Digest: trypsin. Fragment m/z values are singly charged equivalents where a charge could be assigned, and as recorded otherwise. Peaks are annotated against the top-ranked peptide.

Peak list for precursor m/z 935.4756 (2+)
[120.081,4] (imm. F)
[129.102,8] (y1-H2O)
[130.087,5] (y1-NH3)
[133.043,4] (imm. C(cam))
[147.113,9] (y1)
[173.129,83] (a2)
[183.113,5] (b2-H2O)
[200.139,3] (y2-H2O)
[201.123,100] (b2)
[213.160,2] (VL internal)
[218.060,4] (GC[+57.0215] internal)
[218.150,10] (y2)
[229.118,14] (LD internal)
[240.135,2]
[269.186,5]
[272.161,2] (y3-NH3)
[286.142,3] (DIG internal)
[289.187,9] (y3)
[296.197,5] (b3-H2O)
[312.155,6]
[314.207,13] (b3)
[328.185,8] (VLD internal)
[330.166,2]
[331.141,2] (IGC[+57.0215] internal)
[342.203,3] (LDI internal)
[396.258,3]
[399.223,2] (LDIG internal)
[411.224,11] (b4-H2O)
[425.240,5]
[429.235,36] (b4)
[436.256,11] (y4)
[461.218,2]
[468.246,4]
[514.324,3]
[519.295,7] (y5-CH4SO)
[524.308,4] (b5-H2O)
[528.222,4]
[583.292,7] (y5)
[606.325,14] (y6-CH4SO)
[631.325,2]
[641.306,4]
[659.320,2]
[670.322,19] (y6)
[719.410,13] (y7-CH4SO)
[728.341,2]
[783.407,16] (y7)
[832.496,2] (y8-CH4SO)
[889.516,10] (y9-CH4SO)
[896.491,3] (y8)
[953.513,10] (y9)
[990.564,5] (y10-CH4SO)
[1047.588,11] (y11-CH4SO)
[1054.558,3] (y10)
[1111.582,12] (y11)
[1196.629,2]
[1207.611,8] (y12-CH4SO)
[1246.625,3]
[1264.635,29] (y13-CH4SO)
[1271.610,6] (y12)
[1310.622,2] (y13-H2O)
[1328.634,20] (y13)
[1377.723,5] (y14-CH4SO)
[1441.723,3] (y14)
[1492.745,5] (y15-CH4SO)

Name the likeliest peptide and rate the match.
TVLDIGC[+57.0215]GTGILSM[+15.9949]FAAK
Certainty: confident